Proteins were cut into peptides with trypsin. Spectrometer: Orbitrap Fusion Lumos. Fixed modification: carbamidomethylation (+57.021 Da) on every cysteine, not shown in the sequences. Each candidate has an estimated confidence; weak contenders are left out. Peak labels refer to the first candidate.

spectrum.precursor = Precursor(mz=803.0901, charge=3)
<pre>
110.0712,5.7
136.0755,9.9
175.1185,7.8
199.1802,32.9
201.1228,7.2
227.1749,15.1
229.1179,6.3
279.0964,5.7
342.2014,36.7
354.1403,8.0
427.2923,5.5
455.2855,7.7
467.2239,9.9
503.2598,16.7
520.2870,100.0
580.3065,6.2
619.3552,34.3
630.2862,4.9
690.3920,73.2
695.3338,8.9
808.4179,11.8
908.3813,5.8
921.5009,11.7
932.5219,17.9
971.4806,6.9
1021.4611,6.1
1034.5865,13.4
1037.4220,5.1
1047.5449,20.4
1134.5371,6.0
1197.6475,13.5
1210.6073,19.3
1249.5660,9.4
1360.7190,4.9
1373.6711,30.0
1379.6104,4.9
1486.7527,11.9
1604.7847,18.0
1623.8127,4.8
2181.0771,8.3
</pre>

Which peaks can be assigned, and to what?
imm. H = 110.0712 | imm. Y = 136.0755 | y1 = 175.1185 | a2 = 199.1802 | int LS = 201.1228 | b2 = 227.1749 | int LD = 229.1179 | int YD = 279.0964 | b3 = 342.2014 | int SEH = 354.1403 | a4 = 427.2923 | b4 = 455.2855 | int LSEH = 467.2239 | y4-17 = 503.2598 | y4 = 520.2870 | y5 = 619.3552 | y6 = 690.3920 | b8 = 921.5009 | y8 = 932.5219 | b9 = 1034.5865 | y9 = 1047.5449 | b10 = 1197.6475 | y10 = 1210.6073 | b11 = 1360.7190 | y11 = 1373.6711 | y12 = 1486.7527 | b13 = 1604.7847 | y13 = 1623.8127 | y18 = 2181.0771

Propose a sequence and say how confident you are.
LLDILSEHLYYDEIAVPFTR
Confidence: confident

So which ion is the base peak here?
Ion: y4. m/z: 520.2870. Corresponds to the last 4 residues (PFTR), charge 1+.

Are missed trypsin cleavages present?
It has none.